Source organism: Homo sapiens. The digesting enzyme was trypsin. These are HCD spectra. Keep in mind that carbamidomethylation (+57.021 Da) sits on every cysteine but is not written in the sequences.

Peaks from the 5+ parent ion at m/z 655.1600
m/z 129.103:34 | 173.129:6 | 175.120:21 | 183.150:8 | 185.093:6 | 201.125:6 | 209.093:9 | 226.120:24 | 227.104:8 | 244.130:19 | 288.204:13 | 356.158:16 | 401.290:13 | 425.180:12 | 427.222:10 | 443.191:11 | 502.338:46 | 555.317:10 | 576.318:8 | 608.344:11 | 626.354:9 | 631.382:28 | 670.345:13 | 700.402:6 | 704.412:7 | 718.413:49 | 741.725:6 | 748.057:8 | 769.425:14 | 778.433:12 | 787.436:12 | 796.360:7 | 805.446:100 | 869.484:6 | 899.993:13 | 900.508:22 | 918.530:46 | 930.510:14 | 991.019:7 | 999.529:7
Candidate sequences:
1. KDPLTN[Deamidated]KAPEKPLHEVPSGNSLLSSETILR (0.90)
Monoisotopic mass: 3270.7460 Da
Explained intensity: 76%
Bonds covered: 14 of 29
Source protein: SH3 domain-containing kinase-binding protein 1 (SH3KBP1, Q96B97)
Residues: 62-91
Species: Homo sapiens
Precursor neutral mass: 3270.764 Da
Fragment ions: 805.45 -> y7 | 718.41 -> y6 | 918.53 -> y8 | 502.34 -> y4 | 631.38 -> y5 | 226.12 -> b2-H2O | 175.12 -> y1 | 244.13 -> b2 | 356.16 -> internal PSGN | 769.43 -> y21³⁺ | 288.20 -> y2 | 899.99 -> b16²⁺ | 401.29 -> y3 | 670.35 -> b6 | 787.44 -> y7-H2O | 443.19 -> internal PSGNS | 427.22 -> internal DPLT | 555.32 -> b5 | 626.35 -> internal PLTN[Deamidated]KA | 227.10 -> b2-NH3 | 576.32 -> internal PLHEV | 185.09 -> internal PS | 201.13 -> internal SL | 173.13 -> internal SL-CO | 869.48 -> b8 | 700.40 -> y6-H2O